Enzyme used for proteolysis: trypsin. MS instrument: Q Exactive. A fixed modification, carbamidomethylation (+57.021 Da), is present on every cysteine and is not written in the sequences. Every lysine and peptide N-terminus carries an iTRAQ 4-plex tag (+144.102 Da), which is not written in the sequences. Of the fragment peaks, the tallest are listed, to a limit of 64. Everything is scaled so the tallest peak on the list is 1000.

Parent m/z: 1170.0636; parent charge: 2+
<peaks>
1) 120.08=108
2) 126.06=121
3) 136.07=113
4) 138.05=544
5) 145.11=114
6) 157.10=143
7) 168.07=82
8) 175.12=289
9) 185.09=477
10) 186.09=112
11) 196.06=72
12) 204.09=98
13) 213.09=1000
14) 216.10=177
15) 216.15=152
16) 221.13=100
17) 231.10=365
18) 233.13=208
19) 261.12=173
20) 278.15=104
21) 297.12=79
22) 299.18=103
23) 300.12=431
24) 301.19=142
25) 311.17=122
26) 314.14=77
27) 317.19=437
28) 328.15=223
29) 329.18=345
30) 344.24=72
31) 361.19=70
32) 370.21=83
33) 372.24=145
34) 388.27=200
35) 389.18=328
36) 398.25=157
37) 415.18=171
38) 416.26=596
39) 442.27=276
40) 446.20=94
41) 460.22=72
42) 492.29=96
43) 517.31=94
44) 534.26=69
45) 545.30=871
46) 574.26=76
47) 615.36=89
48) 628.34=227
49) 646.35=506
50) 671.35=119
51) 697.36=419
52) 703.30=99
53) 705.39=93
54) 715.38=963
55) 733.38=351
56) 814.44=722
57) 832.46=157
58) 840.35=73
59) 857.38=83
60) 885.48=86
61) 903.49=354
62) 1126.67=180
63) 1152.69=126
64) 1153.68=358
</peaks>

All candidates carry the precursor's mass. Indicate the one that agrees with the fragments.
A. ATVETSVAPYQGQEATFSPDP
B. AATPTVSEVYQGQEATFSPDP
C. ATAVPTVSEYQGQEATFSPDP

A; ATVETSVAPYQGQEATFSPDP.

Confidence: 99%
Fragment ions: {"y2": 231.10, "y3": 328.15, "y4": 415.18, "b1": 216.15, "b2": 317.19, "b3": 416.26, "b4": 545.30, "b5": 646.35, "b6": 733.38, "b7": 832.46, "b8": 903.49, "y2-H2O": 213.09, "b2-H2O": 299.18, "b3-H2O": 398.25, "b5-H2O": 628.34, "b6-H2O": 715.38, "b7-H2O": 814.44, "b8-H2O": 885.48, "a3": 388.27, "a4": 517.31, "a6": 705.39, "int. SP-CO": 157.10, "int. SP": 185.09, "int. QG": 186.09, "int. PY-CO": 233.13, "int. PY": 261.12, "int. SPD": 300.12, "int. QGQ": 314.14, "int. PYQ": 389.18, "int. PYQG": 446.20, "int. APYQ": 460.22, "int. PYQGQ": 574.26, "int. PYQGQE": 703.30, "imm F": 120.08, "imm Y": 136.07, "cleaved tag": 145.11}